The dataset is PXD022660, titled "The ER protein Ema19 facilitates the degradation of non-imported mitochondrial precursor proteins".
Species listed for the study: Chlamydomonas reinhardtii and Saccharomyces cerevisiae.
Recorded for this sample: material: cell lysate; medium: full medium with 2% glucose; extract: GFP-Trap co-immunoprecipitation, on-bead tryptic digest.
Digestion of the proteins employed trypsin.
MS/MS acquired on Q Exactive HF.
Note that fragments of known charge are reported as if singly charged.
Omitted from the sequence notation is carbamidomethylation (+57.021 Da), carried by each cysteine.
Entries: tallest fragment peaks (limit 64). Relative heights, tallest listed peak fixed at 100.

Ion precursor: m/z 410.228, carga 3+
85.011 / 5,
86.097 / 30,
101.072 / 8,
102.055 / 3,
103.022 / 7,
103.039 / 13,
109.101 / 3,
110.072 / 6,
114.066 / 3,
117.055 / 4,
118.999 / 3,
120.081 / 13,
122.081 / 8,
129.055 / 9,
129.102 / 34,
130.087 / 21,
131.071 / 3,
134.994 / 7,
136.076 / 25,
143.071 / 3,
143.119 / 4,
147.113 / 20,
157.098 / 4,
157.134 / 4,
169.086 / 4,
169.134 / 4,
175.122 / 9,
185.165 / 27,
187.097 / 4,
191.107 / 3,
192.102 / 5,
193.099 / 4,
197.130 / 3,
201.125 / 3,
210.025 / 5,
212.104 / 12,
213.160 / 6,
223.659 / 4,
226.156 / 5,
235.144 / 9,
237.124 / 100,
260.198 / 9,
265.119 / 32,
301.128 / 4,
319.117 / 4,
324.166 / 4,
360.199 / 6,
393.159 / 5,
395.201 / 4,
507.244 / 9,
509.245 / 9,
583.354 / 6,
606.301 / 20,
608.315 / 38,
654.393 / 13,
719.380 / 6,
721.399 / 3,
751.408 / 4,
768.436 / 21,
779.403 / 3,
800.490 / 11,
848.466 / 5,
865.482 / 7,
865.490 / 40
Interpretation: TYVPNASHVIK
Reliability: 0.99
Modifications: none | Calculated mass: 1227.6612 Da | Explained intensity: 63% | Bond coverage: 7 of 10 | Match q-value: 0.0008 | Protein: Multifunctional protein URA2 (URA2, P07259) | Protein positions: 1515-1525 | Protein's organism: Saccharomyces cerevisiae | Cleavage: one end was not made by the enzyme
Assigned peaks: a2 237.12 | y8 865.49 | y1-H2O 129.10 | b2 265.12 | imm. L/I 86.10 | int VI-CO 185.17 | imm. Y 136.08 | y7 768.44 | y1-NH3 130.09 | y1 147.11 | int PNASHV 606.30 | y6 654.39 | int PN 212.10 | y2 260.20 | imm. H 110.07 | int VI 213.16 | y5 583.35 | y8-NH3 848.47 | int VP-CO 169.13 | y7-NH3 751.41 | int ASHV 395.20 | int SHV 324.17 | int VP 197.13